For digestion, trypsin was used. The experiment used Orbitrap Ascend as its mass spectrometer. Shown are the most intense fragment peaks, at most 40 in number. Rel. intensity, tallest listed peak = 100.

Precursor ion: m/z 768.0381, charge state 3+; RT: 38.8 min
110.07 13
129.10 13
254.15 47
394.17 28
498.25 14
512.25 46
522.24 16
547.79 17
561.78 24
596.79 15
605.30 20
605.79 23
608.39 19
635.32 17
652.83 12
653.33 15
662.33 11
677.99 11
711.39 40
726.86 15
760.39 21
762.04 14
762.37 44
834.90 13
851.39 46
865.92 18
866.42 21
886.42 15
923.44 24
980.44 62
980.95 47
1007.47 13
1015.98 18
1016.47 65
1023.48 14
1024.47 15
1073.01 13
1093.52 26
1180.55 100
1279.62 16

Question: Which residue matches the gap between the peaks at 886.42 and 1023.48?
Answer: Observed difference: 137.06. Matching residue: histidine (H). Residue mass: 137.06.

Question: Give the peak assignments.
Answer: 394.17 is y3 +SC[Carbamidomethyl]K, 522.24 is y4 +Q, 635.32 is y5 +I, 851.39 is y7 +SE, 980.44 is y8 +E, 1093.52 is y9 +I, 1180.55 is y10 +S, 1279.62 is y11 +V, 865.92 is y15^2, 923.44 is y16^2 +D, 1015.98 is y18^2 +AN, 886.42 is b9, 1023.48 is b10 +H, 512.25 is b10^2, 561.78 is b11^2 +V, 605.30 is b12^2 +S, 129.10 is y1-H2O, 1007.47 is y18-NH3^2, 254.15 is b3-H2O, 596.79 is b12-NH3^2, 652.83 is b13-H2O^2, 653.33 is b13-NH3^2, 762.04 is precursor-H2O^3, 762.37 is precursor-NH3^3, 110.07 is immonium H, 605.79 is b12^2+i, 866.42 is y15^2+i

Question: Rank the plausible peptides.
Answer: GTIANDKGEHVSIESEIQSC[Carbamidomethyl]K
Probability: 99%

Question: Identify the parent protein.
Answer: Mitotic chromosome and X-chromosome-associated protein mix-1 (mix-1, Q09591), residues 385 to 405.

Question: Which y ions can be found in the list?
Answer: y3, y4, y5, y7, y8, y9, y10, y11, y15, y16 and y18.

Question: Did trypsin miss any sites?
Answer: 1, C-terminal to K7.

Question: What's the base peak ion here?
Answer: The ion at m/z 1180.55 is y10, corresponding to the last 10 residues (SIESEIQSCK), charge 1+.